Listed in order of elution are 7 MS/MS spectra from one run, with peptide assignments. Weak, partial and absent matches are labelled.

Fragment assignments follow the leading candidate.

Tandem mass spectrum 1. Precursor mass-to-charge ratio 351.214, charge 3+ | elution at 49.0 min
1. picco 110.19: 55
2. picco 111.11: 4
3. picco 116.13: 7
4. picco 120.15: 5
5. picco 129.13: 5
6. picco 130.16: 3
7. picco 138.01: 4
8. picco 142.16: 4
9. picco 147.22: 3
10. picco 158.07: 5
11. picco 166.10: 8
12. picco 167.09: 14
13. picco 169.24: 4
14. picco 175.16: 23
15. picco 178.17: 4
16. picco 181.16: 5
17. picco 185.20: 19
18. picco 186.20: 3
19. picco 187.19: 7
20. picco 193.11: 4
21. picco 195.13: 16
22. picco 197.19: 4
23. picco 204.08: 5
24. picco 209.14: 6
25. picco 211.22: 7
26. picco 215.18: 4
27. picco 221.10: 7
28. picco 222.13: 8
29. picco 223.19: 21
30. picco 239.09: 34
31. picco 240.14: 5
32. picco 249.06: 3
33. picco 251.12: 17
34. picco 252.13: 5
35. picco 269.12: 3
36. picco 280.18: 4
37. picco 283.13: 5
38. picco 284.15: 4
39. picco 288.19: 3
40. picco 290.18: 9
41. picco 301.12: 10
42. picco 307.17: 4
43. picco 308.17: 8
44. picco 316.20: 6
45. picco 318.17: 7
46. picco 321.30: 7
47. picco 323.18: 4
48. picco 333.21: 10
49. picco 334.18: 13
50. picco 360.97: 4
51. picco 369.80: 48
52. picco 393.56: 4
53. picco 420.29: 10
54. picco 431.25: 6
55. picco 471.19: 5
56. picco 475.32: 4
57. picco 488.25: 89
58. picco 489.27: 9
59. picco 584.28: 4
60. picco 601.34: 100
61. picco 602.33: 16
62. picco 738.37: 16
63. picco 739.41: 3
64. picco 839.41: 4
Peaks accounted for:
* 175.16 = y1
* 318.17 = y2
* 431.25 = y3
* 488.25 = y4
* 601.34 = y5
* 738.37 = y6
* 369.80 = y6^2
* 839.41 = y7
* 420.29 = y7^2
* 195.13 = b2-H2O
* 185.20 = a2
* 301.12 = y5^2 or y2-NH3
* 110.19 = H immonium
* 489.27 = y4 M+1
* 602.33 = y5 M+1
* 739.41 = y6 M+1
Possible peptides:
1) VLTHLGLE[+14.0157]R (90%)
Share of listed intensity explained: 58%
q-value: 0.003
Neutral mass: 1050.620 Da

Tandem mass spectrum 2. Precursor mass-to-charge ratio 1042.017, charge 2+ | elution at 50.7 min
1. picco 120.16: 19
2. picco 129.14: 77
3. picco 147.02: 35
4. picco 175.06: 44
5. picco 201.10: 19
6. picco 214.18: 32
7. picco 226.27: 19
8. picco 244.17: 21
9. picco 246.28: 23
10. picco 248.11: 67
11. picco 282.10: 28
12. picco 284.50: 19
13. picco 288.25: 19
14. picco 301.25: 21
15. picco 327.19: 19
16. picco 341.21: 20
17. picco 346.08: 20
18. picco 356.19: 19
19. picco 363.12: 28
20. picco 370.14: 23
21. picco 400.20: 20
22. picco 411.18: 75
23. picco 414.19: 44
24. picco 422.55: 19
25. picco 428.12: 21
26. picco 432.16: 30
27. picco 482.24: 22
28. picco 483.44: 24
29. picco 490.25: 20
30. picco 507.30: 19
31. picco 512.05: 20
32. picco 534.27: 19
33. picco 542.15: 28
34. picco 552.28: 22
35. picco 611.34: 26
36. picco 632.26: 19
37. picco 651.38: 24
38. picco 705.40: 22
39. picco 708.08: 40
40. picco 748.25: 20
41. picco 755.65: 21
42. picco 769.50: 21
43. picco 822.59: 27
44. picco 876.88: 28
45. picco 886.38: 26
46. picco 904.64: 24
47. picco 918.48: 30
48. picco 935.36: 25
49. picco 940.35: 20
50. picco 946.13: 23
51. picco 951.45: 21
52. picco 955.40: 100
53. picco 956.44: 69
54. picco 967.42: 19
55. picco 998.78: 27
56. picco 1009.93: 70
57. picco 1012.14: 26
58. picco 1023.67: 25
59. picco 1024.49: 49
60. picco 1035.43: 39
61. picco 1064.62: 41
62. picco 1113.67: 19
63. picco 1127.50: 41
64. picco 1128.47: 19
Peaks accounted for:
* 147.02 = y1
* 248.11 = y2
* 411.18 = y3
* 611.34 = y5
* 955.40 = y8
* 428.12 = b4
* 632.26 = b6
* 769.50 = b7
* 1127.50 = b11
* 129.14 = y1-H2O
* 940.35 = b9-NH3
* 214.18 = a2
* 301.25 = a3
* 400.20 = a4
* 956.44 = y8 M+1
* 1128.47 = b11 M+1
Possible peptides:
1) KISVM[+15.9949]GHGMGIPSC[+57.0215]SIYTK selected as M+1 (95%)
Share of listed intensity explained: 35%
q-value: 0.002
Neutral mass: 2082.019 Da (M+1 peak)

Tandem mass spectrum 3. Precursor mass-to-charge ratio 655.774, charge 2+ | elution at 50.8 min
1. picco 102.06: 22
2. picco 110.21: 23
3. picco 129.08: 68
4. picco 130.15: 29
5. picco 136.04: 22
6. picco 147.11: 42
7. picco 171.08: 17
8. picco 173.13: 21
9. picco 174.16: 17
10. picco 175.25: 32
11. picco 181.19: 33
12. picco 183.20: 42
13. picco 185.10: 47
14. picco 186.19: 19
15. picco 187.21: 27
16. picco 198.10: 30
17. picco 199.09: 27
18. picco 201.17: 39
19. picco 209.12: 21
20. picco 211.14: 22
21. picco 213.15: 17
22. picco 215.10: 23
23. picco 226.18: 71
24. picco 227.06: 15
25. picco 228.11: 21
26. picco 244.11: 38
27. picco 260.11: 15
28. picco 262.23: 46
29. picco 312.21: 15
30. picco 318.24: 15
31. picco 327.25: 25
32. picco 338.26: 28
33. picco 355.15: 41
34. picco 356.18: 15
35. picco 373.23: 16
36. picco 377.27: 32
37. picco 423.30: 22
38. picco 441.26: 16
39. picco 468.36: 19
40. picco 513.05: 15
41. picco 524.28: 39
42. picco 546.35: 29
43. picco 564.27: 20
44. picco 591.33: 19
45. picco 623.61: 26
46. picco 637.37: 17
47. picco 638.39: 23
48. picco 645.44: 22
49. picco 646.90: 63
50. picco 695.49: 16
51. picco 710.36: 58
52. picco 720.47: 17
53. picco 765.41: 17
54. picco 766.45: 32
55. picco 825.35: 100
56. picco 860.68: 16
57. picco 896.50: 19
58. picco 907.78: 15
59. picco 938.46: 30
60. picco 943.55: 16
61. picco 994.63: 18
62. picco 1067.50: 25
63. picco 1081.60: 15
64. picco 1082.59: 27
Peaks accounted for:
* 147.11 = y1
* 262.23 = y2
* 377.27 = y3
* 524.28 = y4
* 327.25 = y5^2
* 710.36 = y6
* 825.35 = y7
* 938.46 = y8
* 1067.50 = y9
* 591.33 = y10^2
* 244.11 = b2
* 373.23 = b3
* 129.08 = y1-H2O
* 226.18 = b2-H2O
* 355.15 = b3-H2O
* 102.06 = a1
* 646.90 = precursor-H2O^2
Possible peptides:
1) ENELN[+0.9840]GEFDDK (99%)
Share of listed intensity explained: 41%
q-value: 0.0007
Neutral mass: 1309.533 Da

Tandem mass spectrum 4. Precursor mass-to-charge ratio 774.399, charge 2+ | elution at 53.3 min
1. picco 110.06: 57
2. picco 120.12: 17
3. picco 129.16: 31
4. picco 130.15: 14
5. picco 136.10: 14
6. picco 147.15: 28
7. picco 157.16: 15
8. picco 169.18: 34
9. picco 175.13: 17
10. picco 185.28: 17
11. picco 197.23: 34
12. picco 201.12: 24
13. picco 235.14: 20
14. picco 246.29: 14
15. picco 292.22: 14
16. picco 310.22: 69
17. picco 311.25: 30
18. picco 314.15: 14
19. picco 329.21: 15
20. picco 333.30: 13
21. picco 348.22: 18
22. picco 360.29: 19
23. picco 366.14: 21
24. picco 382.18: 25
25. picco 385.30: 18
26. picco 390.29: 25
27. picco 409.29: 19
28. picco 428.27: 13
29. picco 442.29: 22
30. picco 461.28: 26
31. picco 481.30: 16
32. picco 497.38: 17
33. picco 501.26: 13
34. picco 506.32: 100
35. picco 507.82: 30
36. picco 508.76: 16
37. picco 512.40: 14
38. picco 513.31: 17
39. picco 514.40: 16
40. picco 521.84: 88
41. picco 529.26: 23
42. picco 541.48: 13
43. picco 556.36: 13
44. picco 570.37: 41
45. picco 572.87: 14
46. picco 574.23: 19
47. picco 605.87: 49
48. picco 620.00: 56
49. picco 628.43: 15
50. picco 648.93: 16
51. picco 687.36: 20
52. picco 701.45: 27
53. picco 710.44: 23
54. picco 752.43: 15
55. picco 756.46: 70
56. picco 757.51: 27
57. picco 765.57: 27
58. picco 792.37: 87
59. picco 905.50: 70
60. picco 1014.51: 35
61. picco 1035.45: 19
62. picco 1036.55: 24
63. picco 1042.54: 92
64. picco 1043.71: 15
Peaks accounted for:
* 147.15 = y1
* 310.22 = y2
* 409.29 = y3
* 506.32 = y4
* 756.46 = y6
* 385.30 = b3
* 792.37 = b6
* 905.50 = b7
* 1042.54 = b8
* 521.84 = b8^2
* 570.37 = b9^2
* 620.00 = b10^2
* 129.16 = y1-H2O
* 292.22 = y2-H2O
* 765.57 = precursor-H2O^2
* 110.06 = H immonium
* 136.10 = Y immonium
* 757.51 = y6 M+1
* 1043.71 = b8 M+1
Possible peptides:
1) LRDQ[+0.9840]YDLHPVYK (80%)
Neutral mass: 1546.783 Da

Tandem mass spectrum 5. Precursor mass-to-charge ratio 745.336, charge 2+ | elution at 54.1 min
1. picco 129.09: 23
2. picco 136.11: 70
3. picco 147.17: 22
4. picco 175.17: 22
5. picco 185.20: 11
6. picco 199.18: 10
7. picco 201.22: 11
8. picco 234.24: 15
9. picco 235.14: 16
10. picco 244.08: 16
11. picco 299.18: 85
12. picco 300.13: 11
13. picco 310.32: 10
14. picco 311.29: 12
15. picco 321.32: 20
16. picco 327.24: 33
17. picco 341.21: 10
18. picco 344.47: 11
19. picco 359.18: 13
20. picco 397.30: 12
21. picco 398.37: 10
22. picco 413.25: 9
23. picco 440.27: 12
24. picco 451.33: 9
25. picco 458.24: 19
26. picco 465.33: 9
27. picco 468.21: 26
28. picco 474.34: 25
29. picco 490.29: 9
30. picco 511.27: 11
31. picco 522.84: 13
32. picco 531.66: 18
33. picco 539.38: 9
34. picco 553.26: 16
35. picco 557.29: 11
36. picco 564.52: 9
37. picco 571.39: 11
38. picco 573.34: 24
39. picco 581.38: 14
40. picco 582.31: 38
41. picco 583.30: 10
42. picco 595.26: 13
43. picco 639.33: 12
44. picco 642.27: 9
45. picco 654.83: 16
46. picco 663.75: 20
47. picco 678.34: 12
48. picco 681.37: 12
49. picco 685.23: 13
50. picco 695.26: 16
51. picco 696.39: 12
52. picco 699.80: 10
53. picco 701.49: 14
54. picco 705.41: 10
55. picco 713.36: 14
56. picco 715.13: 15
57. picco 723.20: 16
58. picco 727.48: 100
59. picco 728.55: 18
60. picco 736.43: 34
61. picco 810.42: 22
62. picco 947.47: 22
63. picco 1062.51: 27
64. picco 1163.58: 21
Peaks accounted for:
* 147.17 = y1
* 234.24 = y2
* 321.32 = y3
* 468.21 = y4
* 581.38 = y5
* 695.26 = y6
* 810.42 = y7
* 947.47 = y8
* 474.34 = y8^2
* 1062.51 = y9
* 1163.58 = y10
* 582.31 = y10^2
* 327.24 = b2
* 129.09 = y1-H2O
* 678.34 = y6-NH3
* 299.18 = a2
* 736.43 = precursor-H2O^2
Possible peptides:
1) YYTN[+0.9840]HDNIFSSK (99%)
Share of listed intensity explained: 38%
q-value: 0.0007
Neutral mass: 1488.657 Da

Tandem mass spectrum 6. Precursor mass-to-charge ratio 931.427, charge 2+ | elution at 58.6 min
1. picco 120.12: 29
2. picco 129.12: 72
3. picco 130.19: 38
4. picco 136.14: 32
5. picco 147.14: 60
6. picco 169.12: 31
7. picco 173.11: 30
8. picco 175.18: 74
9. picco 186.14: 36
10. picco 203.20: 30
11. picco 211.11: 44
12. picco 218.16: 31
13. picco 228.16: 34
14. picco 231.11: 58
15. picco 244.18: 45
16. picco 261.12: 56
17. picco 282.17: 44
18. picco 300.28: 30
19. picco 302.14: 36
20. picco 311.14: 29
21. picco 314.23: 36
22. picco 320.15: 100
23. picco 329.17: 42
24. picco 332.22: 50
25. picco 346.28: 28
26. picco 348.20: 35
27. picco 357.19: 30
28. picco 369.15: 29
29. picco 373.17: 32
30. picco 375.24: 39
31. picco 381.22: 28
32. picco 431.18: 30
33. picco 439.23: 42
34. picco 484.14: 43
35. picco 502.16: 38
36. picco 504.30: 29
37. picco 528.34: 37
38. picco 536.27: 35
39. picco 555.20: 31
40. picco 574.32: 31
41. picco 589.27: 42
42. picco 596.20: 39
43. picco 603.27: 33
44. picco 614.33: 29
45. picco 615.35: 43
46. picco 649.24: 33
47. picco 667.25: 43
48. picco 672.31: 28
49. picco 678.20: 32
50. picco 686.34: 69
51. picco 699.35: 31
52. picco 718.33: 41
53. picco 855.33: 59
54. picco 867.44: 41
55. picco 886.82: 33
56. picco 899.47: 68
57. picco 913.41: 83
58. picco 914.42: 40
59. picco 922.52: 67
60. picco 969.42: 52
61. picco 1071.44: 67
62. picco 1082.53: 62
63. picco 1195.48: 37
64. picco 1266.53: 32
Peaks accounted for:
* 147.14 = y1
* 218.16 = y2
* 346.28 = y3
* 589.27 = y5
* 718.33 = y6
* 855.33 = y7
* 969.42 = y8
* 1082.53 = y9
* 1195.48 = y10
* 1266.53 = y11
* 173.11 = b2
* 320.15 = b3
* 596.20 = b5
* 667.25 = b6
* 129.12 = y1-H2O
* 649.24 = b6-H2O
* 922.52 = precursor-H2O^2
* 120.12 = F immonium
Possible peptides:
1) N[+0.9840]GM[+15.9949]FEAIINHENEQAK (95%)
Share of listed intensity explained: 32%
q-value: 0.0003
Neutral mass: 1860.839 Da

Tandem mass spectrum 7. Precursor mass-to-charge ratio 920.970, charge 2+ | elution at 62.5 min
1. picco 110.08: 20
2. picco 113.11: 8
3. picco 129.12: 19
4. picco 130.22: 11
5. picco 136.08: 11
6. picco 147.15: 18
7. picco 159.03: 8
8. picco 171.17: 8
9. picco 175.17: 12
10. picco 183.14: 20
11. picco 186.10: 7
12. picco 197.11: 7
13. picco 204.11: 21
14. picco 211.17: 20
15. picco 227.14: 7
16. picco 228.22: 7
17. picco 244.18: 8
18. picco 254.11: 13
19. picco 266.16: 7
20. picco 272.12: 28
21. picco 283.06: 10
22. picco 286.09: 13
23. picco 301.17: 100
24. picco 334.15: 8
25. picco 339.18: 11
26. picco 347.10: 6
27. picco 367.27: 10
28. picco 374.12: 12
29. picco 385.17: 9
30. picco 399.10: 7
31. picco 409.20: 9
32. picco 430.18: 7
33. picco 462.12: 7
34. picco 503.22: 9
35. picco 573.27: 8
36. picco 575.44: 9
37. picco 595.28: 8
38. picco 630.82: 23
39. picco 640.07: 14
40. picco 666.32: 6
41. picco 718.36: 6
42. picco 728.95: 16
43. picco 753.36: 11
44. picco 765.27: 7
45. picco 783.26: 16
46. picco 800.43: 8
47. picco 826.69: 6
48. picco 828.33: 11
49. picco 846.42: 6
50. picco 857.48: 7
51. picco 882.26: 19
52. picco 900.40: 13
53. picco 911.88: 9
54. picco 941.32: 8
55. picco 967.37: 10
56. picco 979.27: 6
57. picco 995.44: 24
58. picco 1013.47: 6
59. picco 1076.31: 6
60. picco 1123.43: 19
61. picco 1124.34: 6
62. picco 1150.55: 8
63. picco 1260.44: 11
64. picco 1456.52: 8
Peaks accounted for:
* 147.15 = y1
* 204.11 = y2
* 301.17 = y3
* 573.27 = y6
* 900.40 = y9
* 1013.47 = y10
* 1150.55 = y11
* 286.09 = b3
* 399.10 = b4
* 828.33 = b7
* 941.32 = b8
* 129.12 = y1-H2O
* 186.10 = y2-H2O
* 283.06 = y3-H2O
* 385.17 = y4-NH3
* 171.17 = b2-H2O
* 800.43 = a7
* 995.44 = y10-H2O or b9-NH3
* 911.88 = precursor-H2O^2
* 110.08 = H immonium
* 136.08 = Y immonium
Possible peptides:
1) GMPLYEHIAE[+14.0157]LNGTPGK (80%)
Neutral mass: 1839.925 Da

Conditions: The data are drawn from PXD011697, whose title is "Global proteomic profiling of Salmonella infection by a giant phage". Sample: Salmonella phage SPN3US. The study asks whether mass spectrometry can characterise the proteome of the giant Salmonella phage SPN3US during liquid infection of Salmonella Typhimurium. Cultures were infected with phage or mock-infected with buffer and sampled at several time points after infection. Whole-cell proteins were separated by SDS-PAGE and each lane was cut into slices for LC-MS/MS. The sample: material: cells; medium: M9CA medium with glucose. The digest was prepared with trypsin. Recorded on Orbitrap Fusion Lumos. Fragments were measured at unit resolution, so match them within 0.5 m/z.